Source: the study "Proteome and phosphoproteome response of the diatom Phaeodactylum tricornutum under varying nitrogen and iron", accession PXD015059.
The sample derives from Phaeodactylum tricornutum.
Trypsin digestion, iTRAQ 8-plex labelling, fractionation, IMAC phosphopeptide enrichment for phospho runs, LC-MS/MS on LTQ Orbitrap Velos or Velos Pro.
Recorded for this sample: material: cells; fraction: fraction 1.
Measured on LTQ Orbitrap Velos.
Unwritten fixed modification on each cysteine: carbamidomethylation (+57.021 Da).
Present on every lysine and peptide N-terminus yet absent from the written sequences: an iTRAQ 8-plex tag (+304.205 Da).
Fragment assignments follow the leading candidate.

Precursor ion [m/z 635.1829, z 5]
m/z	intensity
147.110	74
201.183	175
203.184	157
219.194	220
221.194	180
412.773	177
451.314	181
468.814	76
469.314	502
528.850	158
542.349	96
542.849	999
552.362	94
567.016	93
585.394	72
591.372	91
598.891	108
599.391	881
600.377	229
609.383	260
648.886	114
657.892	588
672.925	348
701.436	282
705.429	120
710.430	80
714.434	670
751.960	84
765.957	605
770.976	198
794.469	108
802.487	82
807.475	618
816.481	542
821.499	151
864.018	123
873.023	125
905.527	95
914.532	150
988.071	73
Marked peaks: 451.31 -> y1 +K, 552.36 -> y2 +T, 609.38 -> y3 +G, 710.43 -> y4 +T, 600.38 -> y6 2+ +KG, 657.89 -> y7 2+ +D, 714.43 -> y8 2+ +L, 770.98 -> y9 2+ +L, 821.50 -> y10 2+ +T, 914.53 -> y12 2+ +GE, 988.07 -> y13 2+ +F, 412.77 -> b2 2+ +SK, 469.31 -> b3 2+ +L, 542.85 -> b4 2+ +F, 599.39 -> b5 2+ +I, 672.93 -> b6 2+ +F, 701.44 -> b7 2+ +G, 765.96 -> b8 2+ +E, 816.48 -> b9 2+ +T, 873.02 -> b10 2+ +L, 802.49 -> b13 3+ +LDK, 591.37 -> y3-H2O, 648.89 -> y7-H2O 2+, 705.43 -> y8-H2O 2+, 905.53 -> y12-H2O 2+, 807.48 -> b9-H2O 2+, 864.02 -> b10-H2O 2+
Potential peptides:
1. SKLFIFGETLLDKGTGTK: secure
Mods: only the fixed ones
Monoisotopic mass: 3170.8990 Da
Neutral mass: 3170.878 Da